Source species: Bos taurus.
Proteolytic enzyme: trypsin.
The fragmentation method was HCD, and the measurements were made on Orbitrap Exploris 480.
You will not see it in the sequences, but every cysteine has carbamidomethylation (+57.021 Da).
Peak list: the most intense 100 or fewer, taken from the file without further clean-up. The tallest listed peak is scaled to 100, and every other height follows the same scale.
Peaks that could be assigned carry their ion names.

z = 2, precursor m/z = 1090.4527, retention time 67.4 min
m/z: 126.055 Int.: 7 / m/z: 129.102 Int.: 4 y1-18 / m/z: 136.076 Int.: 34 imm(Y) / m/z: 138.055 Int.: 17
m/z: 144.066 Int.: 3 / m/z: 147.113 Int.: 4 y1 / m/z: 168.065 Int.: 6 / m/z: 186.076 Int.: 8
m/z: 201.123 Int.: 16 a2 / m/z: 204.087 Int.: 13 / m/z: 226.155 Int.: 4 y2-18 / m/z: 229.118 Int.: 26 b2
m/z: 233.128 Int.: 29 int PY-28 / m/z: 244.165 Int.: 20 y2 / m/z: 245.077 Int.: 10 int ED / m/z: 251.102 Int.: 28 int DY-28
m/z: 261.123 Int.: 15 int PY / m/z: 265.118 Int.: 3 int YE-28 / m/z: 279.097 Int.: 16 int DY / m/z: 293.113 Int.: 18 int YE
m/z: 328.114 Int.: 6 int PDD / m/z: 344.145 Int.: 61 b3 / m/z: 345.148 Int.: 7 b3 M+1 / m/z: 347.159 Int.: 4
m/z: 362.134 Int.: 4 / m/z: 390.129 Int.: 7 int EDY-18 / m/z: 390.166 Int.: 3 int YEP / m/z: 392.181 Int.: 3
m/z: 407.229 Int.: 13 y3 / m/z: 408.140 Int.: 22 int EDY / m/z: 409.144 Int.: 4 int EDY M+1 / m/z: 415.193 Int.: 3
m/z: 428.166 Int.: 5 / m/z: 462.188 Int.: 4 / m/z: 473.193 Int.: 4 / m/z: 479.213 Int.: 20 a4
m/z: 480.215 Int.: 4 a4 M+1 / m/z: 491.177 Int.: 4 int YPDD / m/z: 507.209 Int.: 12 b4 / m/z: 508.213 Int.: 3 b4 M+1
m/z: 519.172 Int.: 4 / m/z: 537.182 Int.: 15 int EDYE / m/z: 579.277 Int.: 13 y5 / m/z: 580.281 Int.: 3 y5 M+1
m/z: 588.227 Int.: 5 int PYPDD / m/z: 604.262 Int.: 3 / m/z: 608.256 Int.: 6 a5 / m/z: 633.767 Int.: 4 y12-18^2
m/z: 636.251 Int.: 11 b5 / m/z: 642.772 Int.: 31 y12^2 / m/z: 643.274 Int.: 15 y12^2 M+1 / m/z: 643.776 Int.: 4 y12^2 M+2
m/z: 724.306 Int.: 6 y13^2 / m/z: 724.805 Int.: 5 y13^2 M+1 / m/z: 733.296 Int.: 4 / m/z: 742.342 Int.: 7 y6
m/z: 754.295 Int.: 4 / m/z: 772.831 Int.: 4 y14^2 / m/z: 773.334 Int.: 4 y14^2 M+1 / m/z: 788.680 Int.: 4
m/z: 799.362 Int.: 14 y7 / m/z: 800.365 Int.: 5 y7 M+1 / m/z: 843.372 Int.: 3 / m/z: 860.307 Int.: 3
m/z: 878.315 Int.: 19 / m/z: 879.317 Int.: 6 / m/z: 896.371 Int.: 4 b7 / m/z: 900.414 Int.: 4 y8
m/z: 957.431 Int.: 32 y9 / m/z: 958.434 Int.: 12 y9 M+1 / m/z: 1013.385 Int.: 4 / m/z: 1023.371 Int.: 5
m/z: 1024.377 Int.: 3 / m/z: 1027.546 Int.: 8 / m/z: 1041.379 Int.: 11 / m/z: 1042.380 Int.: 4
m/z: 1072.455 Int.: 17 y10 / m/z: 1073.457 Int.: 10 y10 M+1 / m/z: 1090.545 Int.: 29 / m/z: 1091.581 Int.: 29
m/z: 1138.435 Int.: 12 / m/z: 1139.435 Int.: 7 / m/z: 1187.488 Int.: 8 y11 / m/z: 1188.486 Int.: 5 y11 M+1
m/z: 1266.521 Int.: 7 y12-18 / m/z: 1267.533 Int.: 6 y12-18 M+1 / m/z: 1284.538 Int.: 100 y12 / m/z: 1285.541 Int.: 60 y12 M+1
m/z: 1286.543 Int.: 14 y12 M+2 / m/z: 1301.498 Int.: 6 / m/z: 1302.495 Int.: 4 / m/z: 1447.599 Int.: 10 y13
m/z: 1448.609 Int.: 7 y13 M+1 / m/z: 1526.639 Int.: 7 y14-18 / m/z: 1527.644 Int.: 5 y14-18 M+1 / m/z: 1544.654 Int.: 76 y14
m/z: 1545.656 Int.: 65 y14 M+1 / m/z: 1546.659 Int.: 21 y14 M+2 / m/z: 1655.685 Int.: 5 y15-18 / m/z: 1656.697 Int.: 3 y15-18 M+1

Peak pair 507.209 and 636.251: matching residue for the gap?
gap=129.042; residue=glutamate (E); residue mass=129.043

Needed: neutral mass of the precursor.
First m/z − 1.00728, then × 2: 2178.891 Da.

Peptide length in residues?
19 residues.

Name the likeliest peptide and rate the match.
VEDYEPYPDDGTGYGDYPK (prob. 99%)

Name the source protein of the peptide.
NADH dehydrogenase [ubiquinone] 1 beta subcomplex subunit 8, mitochondrial (NDUFB8, Q02372), residues 59 to 77.

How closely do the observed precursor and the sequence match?
Calculated m/z: 1090.4526; error: +0.1 ppm.

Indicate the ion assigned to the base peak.
It is y12 at m/z 1284.538: the last 12 residues (PDDGTGYGDYPK), charge 1+.